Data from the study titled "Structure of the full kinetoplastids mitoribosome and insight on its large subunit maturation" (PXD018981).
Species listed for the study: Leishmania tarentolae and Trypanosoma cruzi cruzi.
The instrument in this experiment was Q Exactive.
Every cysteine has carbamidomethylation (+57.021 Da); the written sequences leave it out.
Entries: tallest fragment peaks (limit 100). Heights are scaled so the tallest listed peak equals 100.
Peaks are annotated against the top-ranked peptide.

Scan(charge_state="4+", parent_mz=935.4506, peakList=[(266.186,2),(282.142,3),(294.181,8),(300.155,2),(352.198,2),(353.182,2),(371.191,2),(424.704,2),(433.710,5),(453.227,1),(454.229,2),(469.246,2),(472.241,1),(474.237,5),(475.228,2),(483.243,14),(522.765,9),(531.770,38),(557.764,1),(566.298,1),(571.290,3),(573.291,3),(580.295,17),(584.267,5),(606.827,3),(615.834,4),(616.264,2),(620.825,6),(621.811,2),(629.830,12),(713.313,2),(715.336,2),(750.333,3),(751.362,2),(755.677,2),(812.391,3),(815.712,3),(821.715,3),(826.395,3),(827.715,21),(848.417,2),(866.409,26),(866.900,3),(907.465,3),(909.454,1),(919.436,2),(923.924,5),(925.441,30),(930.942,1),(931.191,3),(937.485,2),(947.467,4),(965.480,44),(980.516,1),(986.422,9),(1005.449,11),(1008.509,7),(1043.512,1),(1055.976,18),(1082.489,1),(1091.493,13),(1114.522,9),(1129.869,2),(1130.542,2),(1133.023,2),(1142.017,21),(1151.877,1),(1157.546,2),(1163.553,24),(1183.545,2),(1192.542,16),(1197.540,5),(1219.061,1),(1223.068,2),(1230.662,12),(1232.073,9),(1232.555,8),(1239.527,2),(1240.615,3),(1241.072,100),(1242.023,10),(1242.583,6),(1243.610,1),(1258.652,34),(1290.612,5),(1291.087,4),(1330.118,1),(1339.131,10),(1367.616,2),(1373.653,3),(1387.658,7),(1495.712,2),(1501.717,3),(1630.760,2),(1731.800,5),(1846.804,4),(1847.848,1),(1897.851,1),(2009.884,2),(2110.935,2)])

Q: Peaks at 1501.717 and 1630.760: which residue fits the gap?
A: The peaks are 129.043 apart, matching glutamate (E) with residue mass 129.043.

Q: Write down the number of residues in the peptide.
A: It has 32 residues.

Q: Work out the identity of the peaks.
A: 282.142: internal PTT-H2O | 294.181: internal VPP | 300.155: internal PTT | 352.198: b3 | 371.191: internal PTTA | 424.704: b8-H2O^2 | 433.710: b8^2 | 453.227: y3 | 472.241: internal PTTAT | 474.237: b9-H2O^2 | 483.243: b9^2 | 522.765: b10-H2O^2 | 531.770: b10^2 | 557.764: y8^2 | 571.290: b11-H2O^2 | 580.295: b11^2 | 584.267: y4 | 620.825: b12-H2O^2 | 621.811: y9^2 | 629.830: b12^2 | 713.313: y5 | 826.395: y6 | 827.715: y20^3 | 866.409: b8 | 923.924: y14^2 | 925.441: y23^3 | 930.942: parent-H2O^4 | 931.191: parent-NH3^4 | 937.485: a9 | 947.467: b9-H2O | 965.480: b9 | 986.422: y7 | 1005.449: y15^2 | 1055.976: y16^2 | 1082.489: y17-H2O^2 | 1091.493: y17^2 | 1114.522: y8 | 1129.869: y29^3 | 1133.023: y18-H2O^2 | 1142.017: y18^2 | 1163.553: y30^3 | 1192.542: y19^2 | 1230.662: a12 | 1232.073: y20-H2O^2 | 1232.555: y20-NH3^2 | 1241.072: y20^2 | 1258.652: b12 | 1290.612: y21^2 | 1330.118: y22-H2O^2 | 1339.131: y22^2 | 1373.653: y10 | 1387.658: y23^2 | 1501.717: y11 | 1630.760: y12 | 1731.800: y13 | 2009.884: y15 | 2110.935: y16

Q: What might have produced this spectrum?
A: LHTAGRDDVPPVPTTATYDTEQMKKCLEMMFR - almost certain

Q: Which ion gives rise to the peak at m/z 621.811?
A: m/z 621.811 is assigned as y9^2, that is, the last 9 residues (KKCLEMMFR), charge 2+.

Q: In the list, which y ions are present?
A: y3, y4, y5, y6, y7, y8, y9, y10, y11, y12, y13, y14, y15, y16, y17, y18, y19, y20, y21, y22, y23, y29 and y30.

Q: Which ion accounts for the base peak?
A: m/z 1241.072, ion y20^2, the last 20 residues (PTTATYDTEQMKKCLEMMFR), charge 2+.